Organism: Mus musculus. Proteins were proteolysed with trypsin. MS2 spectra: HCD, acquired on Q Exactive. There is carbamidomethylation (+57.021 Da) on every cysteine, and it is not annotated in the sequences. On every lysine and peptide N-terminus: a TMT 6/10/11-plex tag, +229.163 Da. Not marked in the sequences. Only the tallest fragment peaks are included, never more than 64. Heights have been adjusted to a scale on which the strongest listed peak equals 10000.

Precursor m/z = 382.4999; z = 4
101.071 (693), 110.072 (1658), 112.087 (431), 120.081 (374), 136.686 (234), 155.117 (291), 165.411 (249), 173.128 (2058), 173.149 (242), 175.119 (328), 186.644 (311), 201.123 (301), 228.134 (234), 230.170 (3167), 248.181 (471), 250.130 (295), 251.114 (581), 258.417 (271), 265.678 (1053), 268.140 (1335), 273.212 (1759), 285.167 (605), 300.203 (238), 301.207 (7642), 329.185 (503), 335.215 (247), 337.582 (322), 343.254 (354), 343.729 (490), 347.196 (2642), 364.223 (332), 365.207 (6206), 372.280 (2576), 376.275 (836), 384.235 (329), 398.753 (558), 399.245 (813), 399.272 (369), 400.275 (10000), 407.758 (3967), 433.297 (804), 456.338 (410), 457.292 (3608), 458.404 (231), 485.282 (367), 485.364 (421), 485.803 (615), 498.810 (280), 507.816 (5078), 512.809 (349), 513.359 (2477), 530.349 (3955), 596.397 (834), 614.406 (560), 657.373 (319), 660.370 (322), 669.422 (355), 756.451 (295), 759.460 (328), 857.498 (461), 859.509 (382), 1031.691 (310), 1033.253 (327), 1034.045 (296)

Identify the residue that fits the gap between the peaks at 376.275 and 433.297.
The gap equals 57.022 and corresponds to glycine (G), which has a residue mass of 57.021.

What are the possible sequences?
AVITVQRPGK, very high

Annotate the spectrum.
imm. Q = 101.071; imm. R-NH3 = 112.087; internal TV-CO = 173.128; internal TV = 201.123; internal VQ = 228.134; whole tag = 230.170; y3++ = 265.678; a1+ = 273.212; internal QR = 285.167; b1+ = 301.207; y4-NH3++ = 335.215; y4++ = 343.729; a2+ = 372.280; y1+ = 376.275; internal VQR = 384.235; y5-NH3++ = 399.245; b2+ = 400.275; y5++ = 407.758; y2+ = 433.297; y6++ = 457.292; internal TVQR = 485.282; a3+ = 485.364; y7-H2O++ = 498.810; y7++ = 507.816; b3+ = 513.359; y3+ = 530.349; b4-H2O+ = 596.397; b4+ = 614.406; y4-NH3+ = 669.422

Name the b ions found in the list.
b1, b2, b3 and b4.

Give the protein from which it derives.
Laminin subunit beta-1 (Lamb1, P02469), residues 627 to 636.